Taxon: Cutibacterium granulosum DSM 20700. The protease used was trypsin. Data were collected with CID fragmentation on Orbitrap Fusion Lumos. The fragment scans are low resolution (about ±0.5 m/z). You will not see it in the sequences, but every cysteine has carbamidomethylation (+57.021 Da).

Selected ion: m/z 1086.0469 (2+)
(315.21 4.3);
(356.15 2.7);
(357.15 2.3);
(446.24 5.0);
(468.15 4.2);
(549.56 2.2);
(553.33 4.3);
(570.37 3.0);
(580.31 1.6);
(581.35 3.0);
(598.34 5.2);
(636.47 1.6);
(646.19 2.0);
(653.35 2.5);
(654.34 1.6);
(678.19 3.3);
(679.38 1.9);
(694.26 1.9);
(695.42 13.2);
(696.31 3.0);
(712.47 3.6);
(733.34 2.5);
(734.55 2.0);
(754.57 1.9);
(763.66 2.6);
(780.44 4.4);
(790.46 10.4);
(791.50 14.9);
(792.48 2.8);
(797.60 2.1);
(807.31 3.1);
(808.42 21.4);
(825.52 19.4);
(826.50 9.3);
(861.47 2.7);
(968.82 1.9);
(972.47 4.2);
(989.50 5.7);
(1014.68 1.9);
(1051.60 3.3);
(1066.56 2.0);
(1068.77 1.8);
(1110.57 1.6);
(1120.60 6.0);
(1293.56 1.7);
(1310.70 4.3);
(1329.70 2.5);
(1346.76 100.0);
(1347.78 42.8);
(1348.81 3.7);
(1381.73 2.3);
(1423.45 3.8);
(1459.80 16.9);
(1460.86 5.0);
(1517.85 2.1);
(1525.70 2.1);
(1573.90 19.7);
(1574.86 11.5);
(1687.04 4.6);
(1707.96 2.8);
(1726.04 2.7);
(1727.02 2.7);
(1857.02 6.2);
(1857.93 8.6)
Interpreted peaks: [(315.21, "y3"), (446.24, "y4"), (733.34, "y7"), (790.46, "y8"), (861.47, "y9"), (989.50, "y10"), (1120.60, "y11"), (1346.76, "y13"), (1459.80, "y14"), (1573.90, "y15"), (1687.04, "y16"), (356.15, "b4"), (598.34, "b6"), (712.47, "b7"), (825.52, "b8"), (1051.60, "b10"), (1310.70, "b12"), (1381.73, "b13"), (1525.70, "b15"), (1726.04, "b17"), (1857.02, "b18"), (972.47, "y10-NH3"), (1329.70, "y13-NH3"), (468.15, "b5-NH3"), (580.31, "b6-H2O"), (581.35, "b6-NH3"), (695.42, "b7-NH3"), (808.42, "b8-NH3"), (1707.96, "b17-H2O"), (570.37, "a6"), (797.60, "a8"), (696.31, "b7-NH3 isotope"), (826.50, "b8 isotope"), (1347.78, "y13 isotope"), (1460.86, "y14 isotope"), (1574.86, "y15 isotope"), (1727.02, "b17 isotope"), (1857.93, "b18 isotope")]
ID: AGLNEINLPEMQAGSSIMPAK
Probability: 0.99
Chemical formula: C92H155N25O31S2 | Precursor mass error: +1.4 ppm | Explained intensity: 83% | Source protein: Aspartate ammonia-lyase (aspA, U1EXG3) | Measured neutral mass: 2170.079 Da